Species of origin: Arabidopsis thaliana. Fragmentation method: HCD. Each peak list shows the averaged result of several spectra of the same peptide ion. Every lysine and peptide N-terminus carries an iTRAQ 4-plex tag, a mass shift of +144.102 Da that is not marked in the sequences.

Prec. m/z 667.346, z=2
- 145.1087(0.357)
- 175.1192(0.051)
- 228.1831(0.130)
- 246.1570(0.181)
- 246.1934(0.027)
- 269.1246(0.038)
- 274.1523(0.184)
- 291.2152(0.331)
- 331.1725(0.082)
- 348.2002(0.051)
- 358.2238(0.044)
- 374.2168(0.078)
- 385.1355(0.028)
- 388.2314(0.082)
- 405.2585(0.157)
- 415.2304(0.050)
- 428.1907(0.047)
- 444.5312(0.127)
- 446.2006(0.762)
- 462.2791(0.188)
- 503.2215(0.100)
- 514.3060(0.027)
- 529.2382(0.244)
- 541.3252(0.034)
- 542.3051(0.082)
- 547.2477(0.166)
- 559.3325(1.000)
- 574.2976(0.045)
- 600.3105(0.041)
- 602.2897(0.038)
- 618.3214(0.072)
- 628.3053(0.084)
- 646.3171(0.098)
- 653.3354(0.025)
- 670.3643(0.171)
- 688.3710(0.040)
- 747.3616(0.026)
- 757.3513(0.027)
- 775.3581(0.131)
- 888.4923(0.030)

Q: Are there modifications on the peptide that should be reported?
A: No, nothing to report.

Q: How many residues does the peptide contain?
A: Its length is 10 residues.

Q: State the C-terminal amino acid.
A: Lysine [K].

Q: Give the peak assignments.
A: {"291.2152": "y1", "405.2585": "y2", "462.2791": "y3", "559.3325": "y4", "688.3710": "y5", "888.4923": "y7", "274.1523": "b1", "331.1725": "b2", "446.2006": "b3", "547.2477": "b4", "646.3171": "b5", "775.3581": "b6", "388.2314": "y2-17", "541.3252": "y4-18", "542.3051": "y4-17", "670.3643": "y5-18", "428.1907": "b3-18", "529.2382": "b4-18", "628.3053": "b5-18", "757.3513": "b6-18", "246.1570": "a1", "618.3214": "a5", "747.3616": "a6", "269.1246": "internal PGN", "145.1087": "tag ion"}

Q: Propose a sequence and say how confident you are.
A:
1. EGDTVEPGNK: very high

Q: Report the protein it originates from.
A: Dihydrolipoyllysine-residue succinyltransferase component of 2-oxoglutarate dehydrogenase complex 1, mitochondrial (At5g55070, Q9FLQ4), residues 154 to 163.